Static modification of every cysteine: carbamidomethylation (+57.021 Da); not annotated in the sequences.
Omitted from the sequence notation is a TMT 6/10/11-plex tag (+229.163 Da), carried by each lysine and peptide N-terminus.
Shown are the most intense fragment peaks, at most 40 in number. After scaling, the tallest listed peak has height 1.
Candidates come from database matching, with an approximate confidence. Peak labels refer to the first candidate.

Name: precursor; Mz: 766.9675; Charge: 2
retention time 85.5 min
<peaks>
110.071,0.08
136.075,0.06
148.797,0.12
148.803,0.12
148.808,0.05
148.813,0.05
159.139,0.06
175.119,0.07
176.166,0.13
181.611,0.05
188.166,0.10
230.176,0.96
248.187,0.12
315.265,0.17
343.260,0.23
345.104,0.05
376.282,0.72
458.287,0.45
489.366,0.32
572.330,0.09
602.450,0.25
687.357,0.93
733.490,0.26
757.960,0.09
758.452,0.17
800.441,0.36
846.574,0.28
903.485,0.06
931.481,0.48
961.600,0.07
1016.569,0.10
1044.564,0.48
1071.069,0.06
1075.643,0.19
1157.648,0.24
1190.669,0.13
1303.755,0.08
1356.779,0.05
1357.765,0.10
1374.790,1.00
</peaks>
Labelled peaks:
315.265	a1
343.260	b1
345.104	int. DND
376.282	y1
458.287	b2
489.366	y2
572.330	b3
602.450	y3
687.357	b4
733.490	y4
757.960	p-H2O++
758.452	p-NH3++
800.441	b5
846.574	y5
903.485	a6
931.481	b6
961.600	y6
1016.569	a7
1044.564	b7
1075.643	y7
1157.648	b8
1190.669	y8
Proposed sequence: LDNDIMLIK
Probability correct: 0.99
PTMs: only the fixed ones | Formula: C63[13C]8H123N13[15N]2O19S | Precursor mass error: +10.1 ppm | Cleavages seen: 8 of 8 | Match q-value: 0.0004 | Measured neutral mass: 1531.920 Da | Order not shown by the fragments: none

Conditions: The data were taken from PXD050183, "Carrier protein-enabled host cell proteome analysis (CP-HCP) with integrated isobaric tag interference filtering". Sampled organism(s): Escherichia coli. Experimental condition: strain: DH5-alpha; material: cell lysate digest; medium: LB broth. Protein cleavage by trypsin. The fragmentation method was HCD, and the measurements were made on Orbitrap Fusion.